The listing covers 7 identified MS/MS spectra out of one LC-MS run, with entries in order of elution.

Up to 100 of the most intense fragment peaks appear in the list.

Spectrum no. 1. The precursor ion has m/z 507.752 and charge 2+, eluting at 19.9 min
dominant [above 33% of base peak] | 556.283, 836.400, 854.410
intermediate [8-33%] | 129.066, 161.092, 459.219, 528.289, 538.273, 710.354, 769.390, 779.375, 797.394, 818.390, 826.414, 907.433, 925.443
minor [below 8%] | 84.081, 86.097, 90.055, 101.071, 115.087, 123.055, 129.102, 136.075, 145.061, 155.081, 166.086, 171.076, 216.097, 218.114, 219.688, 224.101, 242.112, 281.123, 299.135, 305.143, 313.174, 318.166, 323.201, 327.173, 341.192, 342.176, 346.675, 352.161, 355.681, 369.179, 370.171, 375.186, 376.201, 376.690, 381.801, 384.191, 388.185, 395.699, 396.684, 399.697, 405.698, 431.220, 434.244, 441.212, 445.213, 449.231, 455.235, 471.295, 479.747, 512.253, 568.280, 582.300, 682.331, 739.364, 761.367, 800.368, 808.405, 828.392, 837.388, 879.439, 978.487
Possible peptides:
* SPRGGTPGSGAA (99%)
Theoretical neutral mass: 1013.4890 Da | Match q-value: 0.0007 | Observed mass: 1013.489 Da
Peak identities:
y1	90.055
y2	161.092
y3	218.114
y4	305.143
y6	459.219
b3	341.192
b5	455.235
b6	556.283
b7^2+	327.173
b8	710.354
b8^2+	355.681
b9	797.394
b10	854.410
b11	925.443
y6-H2O	441.212
b6-H2O	538.273
b7-H2O^2+	318.166
b8-H2O^2+	346.675
b9-H2O	779.375
b10-H2O	836.400
b10-NH3	837.388
b11-H2O	907.433
a6	528.289
a9	769.390
a10	826.414
int GA-CO	101.071
int GA	129.066
int GS	145.061
int PG	155.081
int GGT	216.097
int PGS-H2O	224.101
int PGS	242.112
int PGSG	299.135
int PGSGA	370.171

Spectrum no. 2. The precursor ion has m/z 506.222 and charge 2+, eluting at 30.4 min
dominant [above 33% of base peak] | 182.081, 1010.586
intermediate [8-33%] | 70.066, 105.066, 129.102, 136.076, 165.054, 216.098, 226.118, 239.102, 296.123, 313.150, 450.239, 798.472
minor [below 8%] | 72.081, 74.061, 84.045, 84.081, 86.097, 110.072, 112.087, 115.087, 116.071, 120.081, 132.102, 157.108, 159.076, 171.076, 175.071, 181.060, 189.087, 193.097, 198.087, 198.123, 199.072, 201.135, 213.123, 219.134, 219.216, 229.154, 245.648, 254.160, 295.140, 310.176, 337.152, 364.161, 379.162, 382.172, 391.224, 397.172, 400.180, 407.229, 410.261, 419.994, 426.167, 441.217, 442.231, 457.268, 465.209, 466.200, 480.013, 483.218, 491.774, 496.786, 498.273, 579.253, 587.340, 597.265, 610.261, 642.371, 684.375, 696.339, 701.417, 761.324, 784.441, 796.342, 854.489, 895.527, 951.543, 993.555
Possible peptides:
* SQPQSSTGGY (98%)
Theoretical neutral mass: 1010.4305 Da | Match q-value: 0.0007 | Observed mass: 1010.429 Da
Peak identities:
y1	182.081
y2	239.102
y3	296.123
y4	397.172
y8	796.342
b2	216.098
b3	313.150
y4-H2O	379.162
b2-H2O	198.087
b2-NH3	199.072
b3-H2O	295.140
b6-H2O	597.265
int PQSS	400.180
immonium P	70.066
immonium T	74.061
immonium Q-NH3	84.045
immonium Y	136.076

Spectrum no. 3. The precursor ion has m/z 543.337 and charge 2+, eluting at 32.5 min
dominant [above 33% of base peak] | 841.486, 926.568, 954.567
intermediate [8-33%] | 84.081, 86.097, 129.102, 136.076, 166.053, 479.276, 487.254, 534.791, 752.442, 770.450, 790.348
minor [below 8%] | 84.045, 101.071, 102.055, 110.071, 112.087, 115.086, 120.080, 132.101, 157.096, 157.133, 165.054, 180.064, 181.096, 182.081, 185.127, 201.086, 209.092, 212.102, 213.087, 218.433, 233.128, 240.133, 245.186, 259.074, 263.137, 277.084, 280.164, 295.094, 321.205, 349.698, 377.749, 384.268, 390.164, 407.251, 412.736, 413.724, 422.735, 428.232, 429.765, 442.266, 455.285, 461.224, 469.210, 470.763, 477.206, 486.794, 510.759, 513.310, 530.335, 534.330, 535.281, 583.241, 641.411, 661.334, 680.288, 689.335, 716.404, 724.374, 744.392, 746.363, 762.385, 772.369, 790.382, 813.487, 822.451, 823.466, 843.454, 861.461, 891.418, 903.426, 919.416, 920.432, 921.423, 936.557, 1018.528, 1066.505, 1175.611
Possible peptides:
* RVKEKEAIL (99%)
Theoretical neutral mass: 1084.6604 Da | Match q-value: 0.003 | Observed mass: 1084.659 Da
Peak identities:
y1	132.101
y2	245.186
b3	384.268
b4	513.310
b5	641.411
b5^2+	321.205
b6	770.450
b7	841.486
b8	954.567
b6-H2O	752.442
b7-H2O	823.466
b7-NH3^2+	412.736
b8-H2O	936.557
a7	813.487
p-H2O^2+	534.330
int KEAI	442.266
immonium E-H2O	84.045
immonium K-NH3	84.081
immonium L/I	86.097
immonium E	102.055
immonium R-NH3	112.087

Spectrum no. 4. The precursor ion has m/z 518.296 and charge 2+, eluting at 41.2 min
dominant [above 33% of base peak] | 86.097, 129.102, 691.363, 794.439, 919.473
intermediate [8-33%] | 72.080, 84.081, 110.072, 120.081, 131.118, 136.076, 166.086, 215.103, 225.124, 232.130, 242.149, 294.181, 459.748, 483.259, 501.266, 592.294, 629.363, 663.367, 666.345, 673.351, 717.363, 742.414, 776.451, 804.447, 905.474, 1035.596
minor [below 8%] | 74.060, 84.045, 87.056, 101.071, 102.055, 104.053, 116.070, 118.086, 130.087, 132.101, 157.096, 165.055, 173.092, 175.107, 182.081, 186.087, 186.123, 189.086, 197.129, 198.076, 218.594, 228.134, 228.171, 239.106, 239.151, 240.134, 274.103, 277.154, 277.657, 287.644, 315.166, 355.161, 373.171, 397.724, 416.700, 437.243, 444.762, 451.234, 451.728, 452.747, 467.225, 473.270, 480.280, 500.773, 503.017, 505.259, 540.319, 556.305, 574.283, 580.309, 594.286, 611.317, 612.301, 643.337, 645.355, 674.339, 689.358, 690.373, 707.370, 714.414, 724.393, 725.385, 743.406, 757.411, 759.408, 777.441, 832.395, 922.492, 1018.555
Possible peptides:
* LQKGESVKF (99%)
Theoretical neutral mass: 1034.5760 Da | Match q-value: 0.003 | Observed mass: 1034.577 Da
Peak identities:
y1	166.086
y2	294.181
y4	480.280
y6	666.345
y7	794.439
y7^2+	397.724
y8	922.492
b2	242.149
b5	556.305
b6	643.337
b7	742.414
y2-NH3	277.154
y4-NH3^2+	232.130
y5-NH3	592.294
y8-NH3	905.474
y8-H2O^2+	452.747
b2-NH3	225.124
b7-H2O	724.393
b7-NH3	725.385
a7	714.414
int GES	274.103
int KGE	315.166
int GESV	373.171
immonium V	72.080
immonium E-H2O	84.045
immonium K-NH3	84.081
immonium L/I	86.097
immonium Q	101.071
immonium E	102.055
immonium F	120.081

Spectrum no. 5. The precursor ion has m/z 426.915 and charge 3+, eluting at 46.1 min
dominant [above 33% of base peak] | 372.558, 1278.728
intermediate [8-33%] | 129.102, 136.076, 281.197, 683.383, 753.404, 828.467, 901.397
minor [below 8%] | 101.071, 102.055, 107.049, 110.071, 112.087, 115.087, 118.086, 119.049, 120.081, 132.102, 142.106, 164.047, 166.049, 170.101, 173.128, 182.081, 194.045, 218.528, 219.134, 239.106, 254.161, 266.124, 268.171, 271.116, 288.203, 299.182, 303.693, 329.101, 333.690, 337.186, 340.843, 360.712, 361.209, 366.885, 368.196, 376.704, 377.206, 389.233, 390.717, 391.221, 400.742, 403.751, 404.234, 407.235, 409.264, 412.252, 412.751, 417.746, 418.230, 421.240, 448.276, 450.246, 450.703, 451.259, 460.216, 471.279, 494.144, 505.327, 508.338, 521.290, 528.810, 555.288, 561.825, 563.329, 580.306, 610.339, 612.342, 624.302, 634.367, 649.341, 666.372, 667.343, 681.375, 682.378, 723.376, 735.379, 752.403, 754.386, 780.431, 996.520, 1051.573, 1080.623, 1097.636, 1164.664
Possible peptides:
* RLRVSSEIRY (90%)
Theoretical neutral mass: 1277.7204 Da | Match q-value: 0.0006 | Observed mass: 1277.723 Da
Peak identities:
y1	182.081
y3	451.259
y4	580.306
y5	667.343
y6	754.386
y8^3+	337.186
y9^2+	561.825
b7	828.467
b8^2+	471.279
b9	1097.636
y5-H2O	649.341
b3-NH3	409.264
b4-NH3	508.338
b9-NH3	1080.623
p-NH3^3+	421.240
p	1278.728
immonium E	102.055
immonium R-NH3	112.087
immonium Y	136.076

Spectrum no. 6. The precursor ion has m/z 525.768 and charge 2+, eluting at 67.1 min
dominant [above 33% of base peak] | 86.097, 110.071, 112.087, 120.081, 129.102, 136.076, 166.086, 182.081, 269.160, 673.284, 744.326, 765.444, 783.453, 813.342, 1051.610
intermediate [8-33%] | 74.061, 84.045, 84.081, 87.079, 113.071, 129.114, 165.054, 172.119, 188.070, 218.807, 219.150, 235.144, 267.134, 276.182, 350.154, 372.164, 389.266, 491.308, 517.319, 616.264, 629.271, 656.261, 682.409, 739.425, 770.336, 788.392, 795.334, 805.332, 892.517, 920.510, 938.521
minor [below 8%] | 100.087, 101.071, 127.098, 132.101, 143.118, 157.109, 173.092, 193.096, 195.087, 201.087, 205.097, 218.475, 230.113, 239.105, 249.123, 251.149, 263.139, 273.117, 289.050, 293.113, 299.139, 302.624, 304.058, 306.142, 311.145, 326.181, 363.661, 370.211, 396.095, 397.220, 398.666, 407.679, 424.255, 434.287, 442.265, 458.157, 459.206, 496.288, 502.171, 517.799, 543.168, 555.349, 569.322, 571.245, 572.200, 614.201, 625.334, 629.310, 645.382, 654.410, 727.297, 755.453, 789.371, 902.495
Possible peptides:
* VYYEVAGHL (99%)
Theoretical neutral mass: 1049.5182 Da | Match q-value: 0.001 | Observed mass: 1049.521 Da
Peak identities:
y1	132.101
y2	269.160
y3	326.181
y4	397.220
y5	496.288
y6	625.334
y7	788.392
b2	263.139
y2-H2O	251.149
a2	235.144
immonium E-H2O	84.045
immonium L/I	86.097
immonium H	110.071
immonium Y	136.076

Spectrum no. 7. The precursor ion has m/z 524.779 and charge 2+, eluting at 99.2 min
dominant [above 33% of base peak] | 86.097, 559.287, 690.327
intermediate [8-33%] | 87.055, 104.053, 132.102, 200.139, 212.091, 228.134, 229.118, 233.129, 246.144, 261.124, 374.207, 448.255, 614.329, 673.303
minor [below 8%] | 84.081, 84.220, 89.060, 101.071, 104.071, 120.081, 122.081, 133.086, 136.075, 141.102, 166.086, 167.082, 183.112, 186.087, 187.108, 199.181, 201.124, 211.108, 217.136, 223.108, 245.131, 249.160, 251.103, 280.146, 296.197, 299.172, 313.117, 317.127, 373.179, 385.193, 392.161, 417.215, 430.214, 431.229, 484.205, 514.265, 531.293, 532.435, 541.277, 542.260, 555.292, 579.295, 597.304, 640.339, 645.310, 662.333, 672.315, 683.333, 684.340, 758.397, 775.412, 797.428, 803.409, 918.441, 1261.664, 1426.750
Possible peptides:
* PYLGQMINL (99%)
Theoretical neutral mass: 1047.5423 Da | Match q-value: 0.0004 | Observed mass: 1047.543 Da
Peak identities:
y1	132.102
y2	246.144
b2	261.124
b3	374.207
b4	431.229
b5	559.287
b6	690.327
b7	803.409
y2-H2O	228.134
y2-NH3	229.118
b5-H2O	541.277
b5-NH3	542.260
b6-H2O	672.315
b6-NH3	673.303
a2	233.129
a5	531.293
a6	662.333
a7	775.412
int GQ	186.087
int MI-CO	217.136
int MI	245.131
int LGQ	299.172
int GQM	317.127
int LGQM	430.214
immonium L/I	86.097
immonium N	87.055
immonium Q	101.071
immonium M	104.053
immonium Y	136.075

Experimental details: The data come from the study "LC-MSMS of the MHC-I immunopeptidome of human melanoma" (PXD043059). Organism: Homo sapiens. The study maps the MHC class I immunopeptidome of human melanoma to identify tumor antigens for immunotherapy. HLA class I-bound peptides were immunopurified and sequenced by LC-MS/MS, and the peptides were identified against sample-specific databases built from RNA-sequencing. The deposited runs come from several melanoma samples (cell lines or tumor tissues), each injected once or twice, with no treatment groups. Keep in mind that nobody digested this sample with a protease before measuring it. Instrument: orbitrap.